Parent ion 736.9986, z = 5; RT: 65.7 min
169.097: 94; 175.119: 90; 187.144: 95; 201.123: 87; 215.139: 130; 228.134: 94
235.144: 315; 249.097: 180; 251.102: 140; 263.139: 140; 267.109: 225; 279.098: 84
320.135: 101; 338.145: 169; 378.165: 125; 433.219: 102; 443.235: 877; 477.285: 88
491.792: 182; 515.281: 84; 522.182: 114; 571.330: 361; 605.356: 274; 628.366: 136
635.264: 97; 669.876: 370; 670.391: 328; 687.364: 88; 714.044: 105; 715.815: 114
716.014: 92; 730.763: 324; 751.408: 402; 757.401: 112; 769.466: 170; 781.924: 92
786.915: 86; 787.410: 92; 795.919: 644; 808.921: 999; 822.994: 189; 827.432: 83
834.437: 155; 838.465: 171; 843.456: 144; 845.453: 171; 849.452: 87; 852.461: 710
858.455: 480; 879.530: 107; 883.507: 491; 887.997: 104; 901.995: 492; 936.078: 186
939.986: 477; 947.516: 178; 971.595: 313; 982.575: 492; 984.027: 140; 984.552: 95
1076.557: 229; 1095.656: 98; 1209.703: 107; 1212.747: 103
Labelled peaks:
| m/z | ion |
|---|---|
| 175.119 | y1 +R |
| 443.235 | y4 +PGN |
| 571.330 | y5 +K |
| 769.466 | y7 +VV |
| 883.507 | y8 +N |
| 982.575 | y9 +V |
| 491.792 | y9²⁺ |
| 1095.656 | y10 +I |
| 1209.703 | y11 +N |
| 605.356 | y11²⁺ |
| 669.876 | y12²⁺ +E |
| 751.408 | y13²⁺ +Y |
| 808.921 | y14²⁺ +D |
| 858.455 | y15²⁺ +V |
| 939.986 | y16²⁺ +Y |
| 215.139 | b2 +LT |
| 687.364 | b6 |
| 834.437 | b7 +F |
| 947.516 | b8 +L |
| 1076.557 | b9 +E |
| 795.919 | b14²⁺ |
| 852.461 | b15²⁺ +I |
| 901.995 | b16²⁺ +V |
| 849.452 | y15-H2O²⁺ |
| 786.915 | b14-H2O²⁺ |
| 787.410 | b14-NH3²⁺ |
| 843.456 | b15-H2O²⁺ |
| 187.144 | a2 |
| 201.123 | int SL |
| 228.134 | int NI |
| 235.144 | int VY-CO |
| 251.102 | int DY-CO |
| 263.139 | int VY |
| 279.098 | int DY |
| 378.165 | int YVD |
| 522.182 | int DYEN |
Proposed peptides:
* LTTNKEFLEKGSLEIVYVDYENIVNVVKPGNR	0.99
Mods: none | Elemental formula: C166H266N42O52 | Calculated monoisotopic mass: 3679.9461 Da | Precursor mass error: +2.8 ppm | Bonds covered: 20 of 31 | Organism: Drosophila melanogaster | Neutral mass: 3679.957 Da | Order not shown by the fragments: L1-T2, T3-E6, K10-E14, P29-N31

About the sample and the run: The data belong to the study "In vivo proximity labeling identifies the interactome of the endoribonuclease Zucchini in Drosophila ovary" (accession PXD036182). The analysed material came from Drosophila melanogaster. Sample details: material: ovary; genotype: transgenic Zucchini-TurboID; treatment: bait: Zucchini-TurboID; extract: streptavidin-enriched biotinylated peptides. Proteins were digested with trypsin. Data were collected with HCD fragmentation on Orbitrap Eclipse.